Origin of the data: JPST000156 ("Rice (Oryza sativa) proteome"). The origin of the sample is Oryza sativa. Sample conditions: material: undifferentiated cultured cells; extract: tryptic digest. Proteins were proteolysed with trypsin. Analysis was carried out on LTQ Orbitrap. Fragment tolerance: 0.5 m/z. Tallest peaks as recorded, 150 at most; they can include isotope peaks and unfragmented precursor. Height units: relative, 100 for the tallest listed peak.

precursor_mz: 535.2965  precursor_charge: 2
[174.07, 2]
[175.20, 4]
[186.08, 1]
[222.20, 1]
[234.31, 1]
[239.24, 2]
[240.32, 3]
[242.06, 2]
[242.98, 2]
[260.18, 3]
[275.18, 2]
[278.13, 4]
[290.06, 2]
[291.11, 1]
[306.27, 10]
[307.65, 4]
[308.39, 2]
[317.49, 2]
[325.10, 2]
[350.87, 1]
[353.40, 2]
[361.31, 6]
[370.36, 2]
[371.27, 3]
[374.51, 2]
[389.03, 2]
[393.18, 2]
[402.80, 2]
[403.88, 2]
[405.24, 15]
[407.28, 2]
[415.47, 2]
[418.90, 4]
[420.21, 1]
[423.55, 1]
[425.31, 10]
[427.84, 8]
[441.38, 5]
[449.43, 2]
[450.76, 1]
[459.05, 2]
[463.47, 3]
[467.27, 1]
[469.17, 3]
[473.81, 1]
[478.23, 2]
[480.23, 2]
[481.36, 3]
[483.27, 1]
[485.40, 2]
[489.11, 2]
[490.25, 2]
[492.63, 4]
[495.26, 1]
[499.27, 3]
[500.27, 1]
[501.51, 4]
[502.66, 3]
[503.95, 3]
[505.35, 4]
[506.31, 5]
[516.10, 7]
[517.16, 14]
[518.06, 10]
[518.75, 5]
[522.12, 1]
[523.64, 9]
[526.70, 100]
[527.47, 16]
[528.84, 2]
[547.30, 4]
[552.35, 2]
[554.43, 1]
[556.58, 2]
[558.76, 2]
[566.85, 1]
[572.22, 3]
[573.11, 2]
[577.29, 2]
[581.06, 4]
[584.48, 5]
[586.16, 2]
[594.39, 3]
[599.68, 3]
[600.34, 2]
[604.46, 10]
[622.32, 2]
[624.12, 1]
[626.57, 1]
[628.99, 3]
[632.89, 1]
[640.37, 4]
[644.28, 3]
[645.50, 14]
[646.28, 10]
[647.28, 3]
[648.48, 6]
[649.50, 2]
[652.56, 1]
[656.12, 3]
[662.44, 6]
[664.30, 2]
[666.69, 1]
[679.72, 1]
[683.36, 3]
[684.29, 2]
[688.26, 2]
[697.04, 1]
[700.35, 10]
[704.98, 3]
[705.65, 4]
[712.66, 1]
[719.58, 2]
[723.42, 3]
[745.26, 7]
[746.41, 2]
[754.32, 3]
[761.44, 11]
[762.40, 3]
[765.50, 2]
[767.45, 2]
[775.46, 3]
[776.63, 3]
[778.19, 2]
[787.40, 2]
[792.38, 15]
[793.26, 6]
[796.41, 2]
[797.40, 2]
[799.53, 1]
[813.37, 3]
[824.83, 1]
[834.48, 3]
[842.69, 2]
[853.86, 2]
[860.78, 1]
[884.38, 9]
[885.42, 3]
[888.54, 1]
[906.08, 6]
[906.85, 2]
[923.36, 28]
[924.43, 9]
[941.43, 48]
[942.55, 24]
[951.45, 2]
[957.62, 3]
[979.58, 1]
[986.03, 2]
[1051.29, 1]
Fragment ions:
| m/z | ion |
|---|---|
| 278.13 | y2 +MK |
| 425.31 | y3 +F |
| 572.22 | y4 +F |
| 700.35 | y5 +Q |
| 813.37 | y6 +I |
| 884.38 | y7 +A |
| 941.43 | y8 +G |
| 645.50 | b6 |
| 792.38 | b7 +F |
| 923.36 | b8 +M |
| 775.46 | b7-NH3 |
| 526.70 | prec-H2O 2+ |
| 793.26 | b7 isotope |
| 885.42 | y7 isotope |
| 924.43 | b8 isotope |
| 942.55 | y8 isotope |
Sequence: KGAIQFFMK
Assignment confidence: 0.99
Competing matches: none in contention
Mods: none
Elemental formula: C51H80N12O11S
Theoretical neutral mass: 1068.5790 Da
Matched intensity: 41%
Bonds covered: 8 of 8
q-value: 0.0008
Order not fixed by the main ion series: none